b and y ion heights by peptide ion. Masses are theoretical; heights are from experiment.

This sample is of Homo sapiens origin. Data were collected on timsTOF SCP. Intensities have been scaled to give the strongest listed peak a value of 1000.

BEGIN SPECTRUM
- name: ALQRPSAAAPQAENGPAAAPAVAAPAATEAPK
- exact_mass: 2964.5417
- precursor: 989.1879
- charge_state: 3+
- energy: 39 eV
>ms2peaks
[244.17 260] (y2); [469.29 422] (b4); [546.30 285] (b11++); [581.82 253] (b12++); [597.33 357] (y13++); [632.85 256] (y14++); [703.36 206] (b14++); [731.87 263] (b15++)
[752.41 625] (y17++); [780.92 394] (y18++); [784.42 123] (y8); [795.45 256] (b8); [815.92 368] (b17++); [837.94 217] (y19++); [851.44 383] (b18++); [855.46 191] (y9)
[866.48 375] (b9); [886.96 1000] (b19++); [926.49 325] (y10); [1002.01 329] (y22++); [1020.53 354] (b22++); [1050.54 217] (y23++); [1056.05 217] (b23++); [1091.57 354] (b24++)
[1091.60 181] (b11); [1096.60 112] (y12); [1121.58 166] (y25++); [1193.65 466] (y13); [1264.69 516] (y14); [1291.68 188] (b13); [1462.74 87] (b15)
END SPECTRUM

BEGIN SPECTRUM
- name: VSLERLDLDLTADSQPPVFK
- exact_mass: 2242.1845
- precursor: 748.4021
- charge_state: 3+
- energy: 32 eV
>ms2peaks
[294.18 297] (y2); [393.25 126] (y3); [459.24 263] (y8++); [490.30 189] (y4); [494.76 339] (y9++); [521.28 213] (b9++); [545.28 267] (y10++); [577.82 219] (b10++)
[585.34 118] (b5); [587.36 1000] (y5); [601.82 265] (y11++); [628.35 453] (b11++); [698.42 149] (b6); [715.41 152] (y6); [721.38 215] (b13++); [764.90 221] (b14++)
[802.45 183] (y7); [813.45 253] (b7); [828.93 490] (b15++); [877.45 356] (b16++); [917.47 213] (y8); [926.53 141] (b8); [975.51 109] (b18++); [988.51 278] (y9)
[1041.56 130] (b9); [1072.57 160] (y19++); [1089.56 187] (y10); [1154.64 84] (b10)
END SPECTRUM

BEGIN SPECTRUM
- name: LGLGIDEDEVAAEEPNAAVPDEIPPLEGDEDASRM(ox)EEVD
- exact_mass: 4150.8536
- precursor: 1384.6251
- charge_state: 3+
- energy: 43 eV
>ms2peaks
[476.71 36] (y8++); [491.20 312] (y4); [569.33 252] (b6); [638.23 284] (y5); [794.33 256] (y6); [881.37 188] (y7); [902.88 1000] (y16++); [942.44 40] (b9)
[952.40 36] (y8); [1023.94 280] (y18++); [1041.51 460] (b10); [1112.55 384] (b11); [1129.98 596] (y20++); [1179.52 252] (y21++); [1183.58 108] (b12); [1196.47 172] (y10)
[1215.04 352] (y22++); [1312.63 184] (b13); [1356.10 316] (y25++); [1420.62 384] (y26++); [1441.67 244] (b14); [1556.18 352] (y29++); [1605.72 264] (y30++)
END SPECTRUM

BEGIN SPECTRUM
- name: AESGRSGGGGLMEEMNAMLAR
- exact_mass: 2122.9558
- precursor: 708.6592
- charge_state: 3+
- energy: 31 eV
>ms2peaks
[359.24 774] (y3); [403.70 554] (y7++); [408.68 810] (b10++); [465.23 417] (b11++); [490.28 899] (y4); [501.24 631] (b5); [530.75 667] (b12++); [561.32 643] (y5)
[595.27 1000] (b13++); [598.27 833] (y10++); [659.79 726] (b14++); [675.36 506] (y6); [759.34 65] (b9); [782.33 655] (b16++); [806.40 804] (y7); [816.36 524] (b10)
[817.85 685] (b17++); [883.37 536] (b18++); [929.44 447] (b11); [935.44 327] (y8); [939.91 661] (b19++); [962.45 447] (y19++); [1064.49 167] (y9)
END SPECTRUM

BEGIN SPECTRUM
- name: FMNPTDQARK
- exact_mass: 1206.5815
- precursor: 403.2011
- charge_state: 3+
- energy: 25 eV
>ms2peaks
[279.12 278] (b2); [309.17 598] (y5++); [359.70 608] (y6++); [374.25 763] (y3); [393.16 448] (b3); [408.22 814] (y7++); [465.24 675] (y8++); [490.21 670] (b4)
[502.31 722] (y4); [617.34 526] (y5); [718.38 1000] (y6); [815.44 443] (y7); [929.48 381] (y8)
END SPECTRUM

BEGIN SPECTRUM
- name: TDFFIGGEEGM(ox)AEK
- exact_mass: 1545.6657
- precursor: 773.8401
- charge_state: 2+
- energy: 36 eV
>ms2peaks
[217.08 182] (b2); [276.16 206] (y2); [347.19 132] (y3); [364.15 623] (b3); [494.23 208] (y4); [511.22 298] (b4); [551.25 166] (y5); [624.30 430] (b5)
[680.29 227] (y6); [681.32 135] (b6); [809.33 327] (y7); [866.36 219] (y8); [867.39 132] (b8); [923.38 1000] (y9); [1036.46 419] (y10); [1053.45 121] (b10)
[1183.53 58] (y11)
END SPECTRUM